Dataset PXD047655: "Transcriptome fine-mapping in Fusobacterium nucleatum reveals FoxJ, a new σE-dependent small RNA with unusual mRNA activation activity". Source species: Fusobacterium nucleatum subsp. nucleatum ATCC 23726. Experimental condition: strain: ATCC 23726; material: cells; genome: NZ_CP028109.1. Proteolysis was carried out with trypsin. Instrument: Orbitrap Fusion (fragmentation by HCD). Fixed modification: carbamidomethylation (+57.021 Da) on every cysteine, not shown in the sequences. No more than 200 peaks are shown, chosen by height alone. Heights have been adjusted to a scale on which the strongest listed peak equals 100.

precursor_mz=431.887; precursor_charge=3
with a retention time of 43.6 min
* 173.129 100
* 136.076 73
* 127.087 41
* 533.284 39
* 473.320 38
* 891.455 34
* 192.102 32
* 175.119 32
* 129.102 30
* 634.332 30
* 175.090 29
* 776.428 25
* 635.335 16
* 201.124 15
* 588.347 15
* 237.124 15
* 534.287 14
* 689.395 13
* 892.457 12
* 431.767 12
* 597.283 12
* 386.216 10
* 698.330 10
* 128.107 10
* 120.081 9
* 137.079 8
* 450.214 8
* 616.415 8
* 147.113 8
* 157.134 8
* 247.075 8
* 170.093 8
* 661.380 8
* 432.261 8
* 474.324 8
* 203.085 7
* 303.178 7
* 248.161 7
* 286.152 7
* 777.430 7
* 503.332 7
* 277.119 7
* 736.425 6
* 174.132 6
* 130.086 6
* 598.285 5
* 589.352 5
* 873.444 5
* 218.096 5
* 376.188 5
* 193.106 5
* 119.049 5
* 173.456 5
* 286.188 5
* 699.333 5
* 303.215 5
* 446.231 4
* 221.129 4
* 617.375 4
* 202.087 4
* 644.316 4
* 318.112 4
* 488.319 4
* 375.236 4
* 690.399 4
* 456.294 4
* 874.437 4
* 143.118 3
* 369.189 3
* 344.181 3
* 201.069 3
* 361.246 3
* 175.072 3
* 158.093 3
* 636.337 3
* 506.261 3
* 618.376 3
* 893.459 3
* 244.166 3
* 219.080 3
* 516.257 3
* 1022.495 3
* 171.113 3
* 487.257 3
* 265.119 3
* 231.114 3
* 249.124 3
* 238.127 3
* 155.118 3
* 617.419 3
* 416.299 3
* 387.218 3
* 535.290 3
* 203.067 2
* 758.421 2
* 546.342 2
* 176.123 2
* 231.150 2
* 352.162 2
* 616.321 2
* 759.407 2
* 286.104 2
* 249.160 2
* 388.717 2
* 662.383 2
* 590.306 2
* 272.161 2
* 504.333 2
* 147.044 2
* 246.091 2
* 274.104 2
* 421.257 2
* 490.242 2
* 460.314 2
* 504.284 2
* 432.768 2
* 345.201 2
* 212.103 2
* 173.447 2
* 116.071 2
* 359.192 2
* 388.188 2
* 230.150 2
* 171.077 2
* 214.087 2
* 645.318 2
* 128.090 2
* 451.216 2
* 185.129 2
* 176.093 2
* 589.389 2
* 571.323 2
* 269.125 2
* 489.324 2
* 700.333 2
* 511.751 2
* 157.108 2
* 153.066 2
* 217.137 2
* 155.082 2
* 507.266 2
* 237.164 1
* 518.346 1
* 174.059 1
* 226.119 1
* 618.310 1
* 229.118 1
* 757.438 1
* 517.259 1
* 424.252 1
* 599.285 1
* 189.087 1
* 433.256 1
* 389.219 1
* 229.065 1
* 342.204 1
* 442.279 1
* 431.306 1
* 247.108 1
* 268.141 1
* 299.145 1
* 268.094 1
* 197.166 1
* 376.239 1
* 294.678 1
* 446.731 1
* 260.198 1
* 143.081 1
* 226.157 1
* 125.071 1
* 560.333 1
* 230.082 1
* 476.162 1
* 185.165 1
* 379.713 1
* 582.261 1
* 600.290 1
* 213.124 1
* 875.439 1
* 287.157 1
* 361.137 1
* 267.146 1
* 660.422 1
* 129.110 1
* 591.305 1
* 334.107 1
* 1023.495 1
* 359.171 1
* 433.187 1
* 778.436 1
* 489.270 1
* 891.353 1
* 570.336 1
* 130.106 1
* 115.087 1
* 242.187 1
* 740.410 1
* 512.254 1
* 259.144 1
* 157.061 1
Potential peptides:
  TVAMDSTDGLKR (almost certain)
Modifications: none | Elemental formula: C52H92N16O20S | Theoretical neutral mass: 1292.6395 Da | Intensity explained: 33% | Cleavages seen: 10 of 11 | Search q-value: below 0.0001 | Species: Fusobacterium nucleatum | Order not shown by the fragments: T1-V2
Peak assignments: 175.119 -> y1; 303.215 -> y2; 416.299 -> y3; 473.320 -> y4; 237.164 -> y4++; 588.347 -> y5; 294.678 -> y5++; 689.395 -> y6; 345.201 -> y6++; 776.428 -> y7; 388.717 -> y7++; 891.455 -> y8; 446.231 -> y8++; 1022.495 -> y9; 511.751 -> y9++; 201.124 -> b2; 272.161 -> b3; 157.108 -> y1-H2O; 158.093 -> y1-NH3; 286.188 -> y2-NH3; 456.294 -> y4-NH3; 570.336 -> y5-H2O; 571.323 -> y5-NH3; 758.421 -> y7-H2O; 759.407 -> y7-NH3; 379.713 -> y7-H2O++; 873.444 -> y8-H2O; 173.129 -> a2; 244.166 -> a3; 274.104 -> internal TDG; 318.112 -> internal AMD; 334.107 -> internal MDS; 361.137 -> internal STDG; 176.123 -> y1 13C; 389.219 -> y7++ 13C; 446.731 -> y8++ 13C; 474.324 -> y4 13C; 512.254 -> y9++ 13C; 589.352 -> y5 13C; 690.399 -> y6 13C; 777.430 -> y7 13C; 778.436 -> y7 13C2; 892.457 -> y8 13C; 893.459 -> y8 13C2; 1023.495 -> y9 13C